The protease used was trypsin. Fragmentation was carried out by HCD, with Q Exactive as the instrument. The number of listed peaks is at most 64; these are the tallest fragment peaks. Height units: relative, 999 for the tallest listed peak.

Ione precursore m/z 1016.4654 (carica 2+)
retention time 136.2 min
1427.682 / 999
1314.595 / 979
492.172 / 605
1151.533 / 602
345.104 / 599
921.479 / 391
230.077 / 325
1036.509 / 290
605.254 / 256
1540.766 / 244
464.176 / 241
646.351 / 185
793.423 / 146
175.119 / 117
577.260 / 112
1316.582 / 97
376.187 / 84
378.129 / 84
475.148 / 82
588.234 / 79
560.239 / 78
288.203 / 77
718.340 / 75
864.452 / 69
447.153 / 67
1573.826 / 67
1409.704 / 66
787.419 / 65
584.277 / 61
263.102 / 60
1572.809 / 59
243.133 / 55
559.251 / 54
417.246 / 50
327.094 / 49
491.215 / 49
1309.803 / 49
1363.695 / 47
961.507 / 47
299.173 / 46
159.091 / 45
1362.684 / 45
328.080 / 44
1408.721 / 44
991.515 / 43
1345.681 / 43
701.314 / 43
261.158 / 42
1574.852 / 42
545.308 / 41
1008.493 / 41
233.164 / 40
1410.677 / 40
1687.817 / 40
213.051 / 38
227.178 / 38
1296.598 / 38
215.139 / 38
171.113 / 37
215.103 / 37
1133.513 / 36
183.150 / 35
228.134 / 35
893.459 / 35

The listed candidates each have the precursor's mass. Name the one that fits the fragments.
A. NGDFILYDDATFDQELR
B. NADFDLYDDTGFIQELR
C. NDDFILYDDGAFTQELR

Option C. Matched b and y ions: 4 for A, 4 for B and 19 for C.

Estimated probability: 99%
Matched peaks: [(175.119, "y1"), (213.051, "b2-NH3"), (215.139, "internal EL-CO"), (227.178, "internal IL"), (230.077, "b2"), (233.164, "internal FI-CO"), (243.133, "internal EL"), (261.158, "internal FI"), (263.102, "internal DF"), (288.203, "y2"), (327.094, "b3-H2O"), (328.080, "b3-NH3"), (345.104, "b3"), (376.187, "internal DFI"), (378.129, "internal DDF"), (417.246, "y3"), (464.176, "a4"), (475.148, "b4-NH3"), (491.215, "internal DDFI"), (492.172, "b4"), (545.308, "y4"), (577.260, "a5"), (588.234, "b5-NH3"), (605.254, "b5"), (646.351, "y5"), (701.314, "b6-NH3"), (718.340, "b6"), (793.423, "y6"), (864.452, "y7"), (921.479, "y8"), (1036.509, "y9"), (1133.513, "y10-H2O"), (1151.533, "y10"), (1296.598, "y11-H2O"), (1314.595, "y11"), (1427.682, "y12"), (1540.766, "y13"), (1687.817, "y14")]